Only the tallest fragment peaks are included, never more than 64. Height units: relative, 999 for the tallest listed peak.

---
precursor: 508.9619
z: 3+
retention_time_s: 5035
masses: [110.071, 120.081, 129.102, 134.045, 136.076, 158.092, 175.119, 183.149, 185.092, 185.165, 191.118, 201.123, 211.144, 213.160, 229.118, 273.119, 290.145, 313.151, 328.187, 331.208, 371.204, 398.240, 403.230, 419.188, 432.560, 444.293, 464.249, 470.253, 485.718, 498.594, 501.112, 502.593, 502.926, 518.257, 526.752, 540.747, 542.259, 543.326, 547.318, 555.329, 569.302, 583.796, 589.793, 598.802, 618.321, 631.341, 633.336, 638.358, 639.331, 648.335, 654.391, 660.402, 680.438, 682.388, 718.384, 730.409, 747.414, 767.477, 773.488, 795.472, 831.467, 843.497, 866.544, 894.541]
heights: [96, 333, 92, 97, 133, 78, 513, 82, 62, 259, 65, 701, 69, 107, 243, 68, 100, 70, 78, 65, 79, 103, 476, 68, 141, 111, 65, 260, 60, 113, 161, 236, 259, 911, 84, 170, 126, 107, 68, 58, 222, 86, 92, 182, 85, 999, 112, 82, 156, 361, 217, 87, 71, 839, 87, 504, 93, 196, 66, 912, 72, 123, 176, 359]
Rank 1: DVRPTILVIDIDR
Assignment confidence: confident
PTMs: none
Formula: C67H117N19O21
Monoisotopic mass: 1523.8671 Da
Bonds covered: 9 of 12
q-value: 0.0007
Precursor neutral mass: 1523.864 Da
Order not fixed by the main ion series: D1-R3, P4-T5
Annotated peaks: y1-NH3 = 158.092, y1 = 175.119, internal LV-CO = 185.165, internal ID-CO = 201.123, internal LV = 213.160, internal ID = 229.118, y2-NH3 = 273.119, y2 = 290.145, internal VID = 328.187, b3 = 371.204, b7++ = 398.240, y3 = 403.230, y4 = 518.257, b5 = 569.302, y5 = 631.341, a6 = 654.391, b6 = 682.388, y6 = 730.409, a7 = 767.477, b7 = 795.472, y7 = 843.497, a8 = 866.544, b8 = 894.541

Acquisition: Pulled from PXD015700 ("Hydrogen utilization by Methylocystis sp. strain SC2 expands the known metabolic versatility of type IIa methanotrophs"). Material from Methylocystis hydrogenophila was analysed. Conditions of this sample: strain: SC2; material: cells. Digestion: trypsin. Recorded on Q Exactive.